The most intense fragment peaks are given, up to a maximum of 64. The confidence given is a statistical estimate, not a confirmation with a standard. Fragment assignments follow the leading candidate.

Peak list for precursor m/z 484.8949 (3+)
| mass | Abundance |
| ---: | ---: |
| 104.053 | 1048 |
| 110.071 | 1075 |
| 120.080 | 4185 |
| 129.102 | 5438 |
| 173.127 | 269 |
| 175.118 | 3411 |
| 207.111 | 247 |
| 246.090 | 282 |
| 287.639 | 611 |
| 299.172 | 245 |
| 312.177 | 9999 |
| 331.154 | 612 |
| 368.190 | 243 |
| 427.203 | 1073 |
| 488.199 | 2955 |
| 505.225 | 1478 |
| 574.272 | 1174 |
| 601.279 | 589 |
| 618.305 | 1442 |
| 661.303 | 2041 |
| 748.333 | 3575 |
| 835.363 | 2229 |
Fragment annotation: immonium M = 104.053; immonium H = 110.071; immonium F = 120.080; y1 = 175.118; int MN = 246.090; y4²⁺ = 287.639; y2 = 312.177; y5²⁺ = 331.154; y3 = 427.203; b4-NH3 = 488.199; b4 = 505.225; y4 = 574.272; b5-NH3 = 601.279; b5 = 618.305; y5 = 661.303; y6 = 748.333; y7 = 835.363
Top candidate: KMMNLSSSFDHR
How sure: high
Close rivals: none
Elemental formula: C60H97N19O19S2
Monoisotopic mass: 1451.6650 Da
Error: -1.4 ppm
Bonds covered: 8 of 11
Measured neutral mass: 1451.663 Da
Residues whose order the peaks leave open: K1-N4

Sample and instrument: The specimen is from Pseudomonas putida KT2440. Experimental condition: strain: PaW85 (KT2440 isogenic); material: whole cells; genotype: wild type; medium: M9 glucose + casamino acids; time: mid-log phase. Peptides were generated by digestion with trypsin. The data come from LTQ Orbitrap XL.